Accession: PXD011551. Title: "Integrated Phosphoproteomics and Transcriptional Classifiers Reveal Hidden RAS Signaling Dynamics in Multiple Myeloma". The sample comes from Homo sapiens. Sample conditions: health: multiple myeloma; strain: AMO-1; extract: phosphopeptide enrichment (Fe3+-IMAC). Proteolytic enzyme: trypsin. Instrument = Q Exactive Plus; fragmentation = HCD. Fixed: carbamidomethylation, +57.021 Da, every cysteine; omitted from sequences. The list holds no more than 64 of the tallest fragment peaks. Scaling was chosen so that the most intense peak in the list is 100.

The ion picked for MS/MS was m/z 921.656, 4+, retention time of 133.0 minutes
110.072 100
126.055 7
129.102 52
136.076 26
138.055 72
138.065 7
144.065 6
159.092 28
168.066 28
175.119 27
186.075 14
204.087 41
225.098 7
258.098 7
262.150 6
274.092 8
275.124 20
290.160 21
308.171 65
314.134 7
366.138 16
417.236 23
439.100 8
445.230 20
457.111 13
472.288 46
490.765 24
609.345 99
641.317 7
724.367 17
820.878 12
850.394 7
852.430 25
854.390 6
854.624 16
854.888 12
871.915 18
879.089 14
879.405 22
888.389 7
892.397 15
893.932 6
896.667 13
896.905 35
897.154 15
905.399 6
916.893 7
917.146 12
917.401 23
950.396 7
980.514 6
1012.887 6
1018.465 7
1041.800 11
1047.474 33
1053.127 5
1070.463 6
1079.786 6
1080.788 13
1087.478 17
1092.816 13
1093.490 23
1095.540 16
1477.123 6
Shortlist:
1) IGHHSTSDDS[Phospho]SAYRSVDEVNYWDKQDHPISR at M+2 35%
2) IGHHSTSDDSS[Phospho]AYRSVDEVNYWDKQDHPISR at M+2 25%
3) IGHHSTSDDSSAYRS[Phospho]VDEVNYWDKQDHPISR at M+2 25%
The doubt is over which residue is modified.
Taxon: Homo sapiens; Neutral mass: 3682.595 Da (M+2 peak)
Annotated peaks, assuming the first: 175.119 is y1 +R; 262.150 is y2 +S; 472.288 is y4 +PI; 609.345 is y5 +H; 724.367 is y6 +D; 852.430 is y7 +Q; 980.514 is y8 +K; 490.765 is y8++; 1095.540 is y9 +D; 641.317 is y10++ +W; 893.932 is y14++; 1079.786 is y27+++; 308.171 is b3 +IGH; 445.230 is b4 +H; 950.396 is b9; 1012.887 is b18++; 820.878 is y13-NH3++; 290.160 is b3-H2O; 1070.463 is b20-H3PO4++; 417.236 is a4; 896.667 is precursor-H3PO4++++; 916.893 is precursor-NH3++++; 225.098 is int. HS; 275.124 is int. HH; 110.072 is H immonium; 136.076 is Y immonium; 159.092 is W immonium; 917.146 is precursor-NH3++++ 13C; 917.401 is precursor-NH3++++ 13C2